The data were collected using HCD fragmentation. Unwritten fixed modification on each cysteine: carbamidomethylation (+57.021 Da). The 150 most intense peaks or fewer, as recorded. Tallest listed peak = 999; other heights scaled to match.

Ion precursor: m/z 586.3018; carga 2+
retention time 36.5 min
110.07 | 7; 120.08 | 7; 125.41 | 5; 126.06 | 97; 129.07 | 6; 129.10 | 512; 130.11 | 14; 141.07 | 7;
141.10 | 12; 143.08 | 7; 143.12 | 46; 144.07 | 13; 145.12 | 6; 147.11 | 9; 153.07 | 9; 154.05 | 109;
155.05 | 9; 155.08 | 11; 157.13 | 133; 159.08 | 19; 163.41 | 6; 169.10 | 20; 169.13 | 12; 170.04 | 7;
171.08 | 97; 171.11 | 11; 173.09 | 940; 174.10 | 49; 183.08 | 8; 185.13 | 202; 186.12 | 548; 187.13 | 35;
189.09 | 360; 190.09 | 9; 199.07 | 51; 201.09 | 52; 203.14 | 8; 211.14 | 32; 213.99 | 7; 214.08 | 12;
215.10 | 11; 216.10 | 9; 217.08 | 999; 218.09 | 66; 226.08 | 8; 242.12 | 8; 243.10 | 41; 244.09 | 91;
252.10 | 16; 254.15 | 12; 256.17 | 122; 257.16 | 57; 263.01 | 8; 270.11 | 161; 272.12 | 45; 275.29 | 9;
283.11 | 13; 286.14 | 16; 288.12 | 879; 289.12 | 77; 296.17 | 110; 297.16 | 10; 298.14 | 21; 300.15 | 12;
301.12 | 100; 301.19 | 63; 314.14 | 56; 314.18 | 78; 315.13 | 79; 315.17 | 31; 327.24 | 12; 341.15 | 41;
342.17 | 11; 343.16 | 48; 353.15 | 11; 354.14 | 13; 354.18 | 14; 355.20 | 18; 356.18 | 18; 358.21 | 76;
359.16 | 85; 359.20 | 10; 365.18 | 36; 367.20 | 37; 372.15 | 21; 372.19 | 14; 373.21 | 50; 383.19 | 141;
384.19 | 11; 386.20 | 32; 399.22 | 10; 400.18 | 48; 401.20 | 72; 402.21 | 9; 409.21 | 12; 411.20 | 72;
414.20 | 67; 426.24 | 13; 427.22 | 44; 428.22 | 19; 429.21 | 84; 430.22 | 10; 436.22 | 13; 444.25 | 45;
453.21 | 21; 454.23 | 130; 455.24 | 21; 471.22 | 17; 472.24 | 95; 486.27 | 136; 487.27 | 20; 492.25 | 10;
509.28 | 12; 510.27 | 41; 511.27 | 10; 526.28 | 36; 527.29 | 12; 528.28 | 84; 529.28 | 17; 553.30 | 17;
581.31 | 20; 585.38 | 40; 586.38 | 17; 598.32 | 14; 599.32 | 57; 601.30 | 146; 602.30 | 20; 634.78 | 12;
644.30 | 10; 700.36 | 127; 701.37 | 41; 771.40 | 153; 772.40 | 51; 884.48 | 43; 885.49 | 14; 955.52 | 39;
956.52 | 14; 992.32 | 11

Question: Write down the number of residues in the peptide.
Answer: Residues: 13.

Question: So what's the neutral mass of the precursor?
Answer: The calculation (m/z − 1.00728) × 2 returns 1170.589 Da.

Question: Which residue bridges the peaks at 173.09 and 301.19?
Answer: Delta = 128.10; match: lysine (K) (residue mass 128.09).

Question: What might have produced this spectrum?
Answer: SEALAVDGAGKPG
Certainty: 0.99
Alternatives: nothing close

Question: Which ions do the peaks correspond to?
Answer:
internal GA 129.07
internal AV-CO 143.12
y2-H2O 155.08
internal AL-CO 157.13
internal AV 171.11
y2 173.09
y2 13C 174.10
internal EA-H2O 183.08
internal AL 185.13
internal GK 186.12
internal GK 13C 187.13
a2 189.09
a2 13C 190.09
b2-H2O 199.07
internal EA 201.09
internal VD 215.10
b2 217.08
b2 13C 218.09
internal DGA 244.09
internal ALA 256.17
internal AGK 257.16
b3-H2O 270.11
internal VDG 272.12
internal AVD 286.14
b3 288.12
b3 13C 289.12
internal DGAG 301.12
y3 301.19
internal GAGK 314.18
y8-NH3^2+ 342.17
internal AVDG 343.16
y4 358.21
a4 373.21
b4-H2O 383.19
y9^2+ 386.20
internal LAVD 399.22
b4 401.20
a5 444.25
b5-H2O 454.23
b5 472.24
y6 486.27
y6 13C 487.27
b6-H2O 553.30
y7 601.30
y7 13C 602.30
y8 700.36
y8 13C 701.37
y9 771.40
y9 13C 772.40
y10 884.48
y11 955.52
y11 13C 956.52

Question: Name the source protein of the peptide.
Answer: Chromogranin-A (CHGA, P10645), residues 272 to 284.

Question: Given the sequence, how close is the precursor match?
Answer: With a calculated m/z of 586.3013, the error comes to +0.8 ppm.